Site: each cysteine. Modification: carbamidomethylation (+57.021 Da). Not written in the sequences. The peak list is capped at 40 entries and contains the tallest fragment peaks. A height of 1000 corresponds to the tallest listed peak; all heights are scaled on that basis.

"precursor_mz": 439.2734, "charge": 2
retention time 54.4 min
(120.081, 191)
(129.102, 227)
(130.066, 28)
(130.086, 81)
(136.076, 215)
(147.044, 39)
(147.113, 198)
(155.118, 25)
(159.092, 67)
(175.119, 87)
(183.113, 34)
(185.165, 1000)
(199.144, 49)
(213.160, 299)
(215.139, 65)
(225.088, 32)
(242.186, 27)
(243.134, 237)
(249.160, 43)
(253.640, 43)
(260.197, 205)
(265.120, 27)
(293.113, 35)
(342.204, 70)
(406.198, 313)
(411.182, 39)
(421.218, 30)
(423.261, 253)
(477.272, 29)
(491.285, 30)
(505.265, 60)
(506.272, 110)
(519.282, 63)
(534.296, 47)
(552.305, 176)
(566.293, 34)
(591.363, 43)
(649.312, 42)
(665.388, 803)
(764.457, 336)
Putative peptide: IVIEYLK
Chance of being right: 99%
PTMs: none
Molecular formula: C43H72N8O11
Calculated monoisotopic mass: 876.5321 Da
Precursor mass error: +0.2 ppm
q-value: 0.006
Source protein: Vitellogenin domain-containing protein (pum2, A0A8C4GTF6)
Location: 3187-3193
Observed mass: 876.532 Da
Stretches of unproven order: none
Matched peaks:
* 129.102 = y1-H2O
* 130.086 = y1-NH3
* 136.076 = imm. Y
* 147.113 = y1
* 185.165 = a2
* 213.160 = b2
* 215.139 = IE-CO internal
* 242.186 = y2-H2O
* 243.134 = IE internal
* 260.197 = y2
* 265.120 = EY-CO internal
* 293.113 = EY internal
* 342.204 = VIE internal
* 406.198 = IEY internal
* 423.261 = y3
* 505.265 = VIEY internal
* 519.282 = IEYL internal
* 534.296 = y4-H2O
* 552.305 = y4
* 665.388 = y5
* 764.457 = y6

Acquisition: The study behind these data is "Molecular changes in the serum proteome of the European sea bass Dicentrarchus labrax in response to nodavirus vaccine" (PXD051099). The specimen is from Dicentrarchus labrax. Sample details: material: blood serum. The protease here was trypsin. Instrument of acquisition: Orbitrap Exploris 480.